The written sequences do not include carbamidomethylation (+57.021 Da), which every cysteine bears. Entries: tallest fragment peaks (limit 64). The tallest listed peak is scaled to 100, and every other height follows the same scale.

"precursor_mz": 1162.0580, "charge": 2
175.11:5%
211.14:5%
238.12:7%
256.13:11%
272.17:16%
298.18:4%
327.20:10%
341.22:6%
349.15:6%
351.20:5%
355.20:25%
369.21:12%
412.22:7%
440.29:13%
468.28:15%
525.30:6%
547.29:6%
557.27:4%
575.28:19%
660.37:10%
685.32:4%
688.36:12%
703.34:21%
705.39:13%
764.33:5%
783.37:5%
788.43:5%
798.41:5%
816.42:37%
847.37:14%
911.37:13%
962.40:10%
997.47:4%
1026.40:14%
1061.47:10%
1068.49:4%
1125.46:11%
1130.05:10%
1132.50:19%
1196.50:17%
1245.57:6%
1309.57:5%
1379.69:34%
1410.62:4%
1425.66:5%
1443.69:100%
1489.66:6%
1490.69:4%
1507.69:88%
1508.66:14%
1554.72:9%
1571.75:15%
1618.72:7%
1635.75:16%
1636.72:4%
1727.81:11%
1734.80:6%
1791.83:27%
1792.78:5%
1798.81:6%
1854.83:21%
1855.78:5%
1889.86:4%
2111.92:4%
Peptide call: IPSAVGYQPTLAVDM[+15.9949]GQM[+15.9949]QER (prob. 99%)
PTMs: oxidation on M15 and oxidation on M18
Elemental formula: C98H159N27O34S2
Monoisotopic mass: 2322.0984 Da
Error: +1.3 ppm
Matched intensity: 75%
Backbone bonds with an ion: 14 of 20
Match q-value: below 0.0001
Taxon: Sordaria macrospora
Observed mass: 2322.101 Da
Peak labels:
m/z 1443.69: y13-CH4SO
m/z 1507.69: y13
m/z 816.42: b8
m/z 1791.83: y16-CH4SO
m/z 355.20: internal PSAV
m/z 1132.50: y10-CH4SO
m/z 575.28: internal PSAVGY
m/z 1196.50: y10
m/z 1635.75: y14
m/z 468.28: b5
m/z 1571.75: y14-CH4SO
m/z 847.37: y7-CH4SO
m/z 1026.40: y8
m/z 440.29: a5
m/z 911.37: y7
m/z 369.21: b4
m/z 688.36: b7
m/z 256.13: internal PSA
m/z 1125.46: y9
m/z 1727.81: b17-NH3
m/z 1130.05: precursor-CH4SO++
m/z 962.40: y8-CH4SO
m/z 660.37: a7
m/z 1061.47: y9-CH4SO
m/z 238.12: internal PSA-H2O
m/z 412.22: internal PSAVG
m/z 1618.72: y14-NH3
m/z 1734.80: y15-CH4SO
m/z 525.30: b6
m/z 1798.81: y15
m/z 341.22: a4
m/z 1489.66: y13-H2O
m/z 349.15: internal GYQ
m/z 1309.57: y11
m/z 764.33: y6
m/z 211.14: b2
m/z 351.20: b4-H2O
m/z 788.43: a8
m/z 798.41: b8-H2O
m/z 1410.62: y12
m/z 298.18: b3

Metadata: Material from Sordaria macrospora was analysed. Recorded for this sample: strain: R19027 (wild type); genotype: wild type; genome: PRJNA391581; material: mycelium; time: 7 days; medium: BMM liquid medium; method: trypsin digestion, pH 8. The protein sample was treated with trypsin for digestion.